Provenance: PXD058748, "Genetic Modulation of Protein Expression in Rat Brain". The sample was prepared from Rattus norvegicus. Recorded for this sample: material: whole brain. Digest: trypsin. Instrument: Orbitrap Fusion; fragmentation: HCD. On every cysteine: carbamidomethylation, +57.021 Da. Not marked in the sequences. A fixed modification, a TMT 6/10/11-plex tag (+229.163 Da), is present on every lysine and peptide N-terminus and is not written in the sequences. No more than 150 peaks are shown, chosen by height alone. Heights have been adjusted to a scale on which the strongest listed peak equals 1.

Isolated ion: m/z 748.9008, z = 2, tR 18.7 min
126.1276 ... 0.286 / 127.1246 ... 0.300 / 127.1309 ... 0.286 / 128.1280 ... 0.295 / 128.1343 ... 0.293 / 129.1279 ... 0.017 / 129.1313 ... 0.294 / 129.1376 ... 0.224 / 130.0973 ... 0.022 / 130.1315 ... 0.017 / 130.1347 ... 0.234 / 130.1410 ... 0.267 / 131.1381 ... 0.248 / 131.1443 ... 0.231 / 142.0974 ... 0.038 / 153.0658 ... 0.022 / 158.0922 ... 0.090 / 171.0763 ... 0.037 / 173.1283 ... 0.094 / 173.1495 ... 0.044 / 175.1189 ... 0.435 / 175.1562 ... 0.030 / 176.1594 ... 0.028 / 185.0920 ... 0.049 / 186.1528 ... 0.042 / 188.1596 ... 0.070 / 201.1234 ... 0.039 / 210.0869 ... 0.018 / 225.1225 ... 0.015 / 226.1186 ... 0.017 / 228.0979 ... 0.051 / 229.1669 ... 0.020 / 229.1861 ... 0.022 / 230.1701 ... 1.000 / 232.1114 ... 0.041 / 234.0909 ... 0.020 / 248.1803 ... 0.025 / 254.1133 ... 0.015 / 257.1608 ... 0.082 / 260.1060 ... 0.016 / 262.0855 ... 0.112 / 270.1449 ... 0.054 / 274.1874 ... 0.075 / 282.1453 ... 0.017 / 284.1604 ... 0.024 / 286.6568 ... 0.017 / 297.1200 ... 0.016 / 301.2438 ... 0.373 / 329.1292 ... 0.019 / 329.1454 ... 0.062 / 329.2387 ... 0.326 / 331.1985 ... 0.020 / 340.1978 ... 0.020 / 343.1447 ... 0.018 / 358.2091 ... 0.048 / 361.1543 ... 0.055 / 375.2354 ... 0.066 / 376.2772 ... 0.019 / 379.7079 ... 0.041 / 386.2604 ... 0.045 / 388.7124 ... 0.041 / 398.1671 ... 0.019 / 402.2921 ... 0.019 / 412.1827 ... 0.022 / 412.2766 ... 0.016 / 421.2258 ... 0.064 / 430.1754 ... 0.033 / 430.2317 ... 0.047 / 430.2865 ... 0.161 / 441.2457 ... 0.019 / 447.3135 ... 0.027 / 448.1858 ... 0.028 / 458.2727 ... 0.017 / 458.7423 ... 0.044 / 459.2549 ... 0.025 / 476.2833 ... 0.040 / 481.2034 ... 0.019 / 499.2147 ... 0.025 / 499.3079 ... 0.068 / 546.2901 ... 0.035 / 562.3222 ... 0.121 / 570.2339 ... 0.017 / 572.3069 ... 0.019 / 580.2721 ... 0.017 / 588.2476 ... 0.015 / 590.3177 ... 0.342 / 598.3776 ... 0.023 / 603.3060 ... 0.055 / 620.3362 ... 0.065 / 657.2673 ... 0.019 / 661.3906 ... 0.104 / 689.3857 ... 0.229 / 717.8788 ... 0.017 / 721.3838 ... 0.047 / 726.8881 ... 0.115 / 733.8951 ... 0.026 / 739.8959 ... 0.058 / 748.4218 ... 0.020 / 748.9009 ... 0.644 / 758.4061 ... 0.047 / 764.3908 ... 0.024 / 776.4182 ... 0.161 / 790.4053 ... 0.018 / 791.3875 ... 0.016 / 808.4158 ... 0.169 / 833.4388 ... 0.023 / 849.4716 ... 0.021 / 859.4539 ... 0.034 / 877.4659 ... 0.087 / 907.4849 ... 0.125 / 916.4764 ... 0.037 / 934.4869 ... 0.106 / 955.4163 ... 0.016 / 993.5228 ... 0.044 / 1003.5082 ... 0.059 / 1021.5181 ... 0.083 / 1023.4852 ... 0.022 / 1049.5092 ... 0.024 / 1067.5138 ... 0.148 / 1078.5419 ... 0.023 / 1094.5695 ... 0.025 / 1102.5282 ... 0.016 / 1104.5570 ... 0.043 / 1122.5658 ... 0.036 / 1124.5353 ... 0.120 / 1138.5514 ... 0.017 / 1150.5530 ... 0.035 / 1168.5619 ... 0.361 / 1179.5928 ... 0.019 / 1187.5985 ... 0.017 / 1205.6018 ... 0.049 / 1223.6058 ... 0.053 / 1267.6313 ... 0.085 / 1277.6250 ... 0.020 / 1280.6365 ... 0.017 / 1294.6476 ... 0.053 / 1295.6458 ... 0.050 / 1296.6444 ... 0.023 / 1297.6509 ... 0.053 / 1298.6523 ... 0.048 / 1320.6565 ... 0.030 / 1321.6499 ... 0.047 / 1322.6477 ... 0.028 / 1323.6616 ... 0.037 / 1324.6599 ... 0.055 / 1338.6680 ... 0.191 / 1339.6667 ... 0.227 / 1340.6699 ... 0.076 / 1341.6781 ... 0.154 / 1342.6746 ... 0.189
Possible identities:
1. VTCVSTGSTTVR - secure
Formula: C58[13C]4H110N17[15N]O22S
Theoretical neutral mass: 1495.7867 Da
Error: +0.2 ppm
Matched intensity: 75%
Observed mass: 1495.787 Da
Residues whose order the peaks leave open: none
Explained peaks: reporter 126.13; reporter 127.12; reporter 127.13; reporter 128.13; reporter 128.13; reporter 129.13; reporter 129.13; reporter 129.14; reporter 130.13; reporter 130.13; reporter 130.14; reporter 131.14; reporter 131.14; y1-NH3 158.09; internal TV-CO 173.13; y1 175.12; internal TV 201.12; whole tag 230.17; internal CV-CO 232.11; internal TC-CO 234.09; y2-NH3 257.16; internal CV 260.11; internal TC 262.09; y2 274.19; a1 301.24; b1 329.24; internal TCV-H2O 343.14; y3-NH3 358.21; internal TCV 361.15; y3 375.24; a2 402.29; b2-H2O 412.28; b2 430.29; internal TCVS 448.19; y4-H2O 458.27; y4-NH3 459.25; y4 476.28; y5-NH3 546.29; a3 562.32; b3-H2O 572.31; b3 590.32; y6-NH3 603.31; y6 620.34; a4 661.39; b4 689.39; y7 721.38; precursor-H2O 2+ 739.90; a5 748.42; precursor 2+ 748.90; b5-H2O 758.41; b5 776.42; y8-H2O 790.41; y8-NH3 791.39; y8 808.42; a6 849.47; b6-H2O 859.45; b6 877.47; y9 907.48; b7-H2O 916.48; b7 934.49; a8 993.52; b8-H2O 1003.51; b8 1021.52; y10-H2O 1049.51; y10 1067.51; a9 1094.57; b9-H2O 1104.56; b9 1122.57; y11-H2O 1150.55; y11 1168.56; b10-H2O 1205.60; b10 1223.61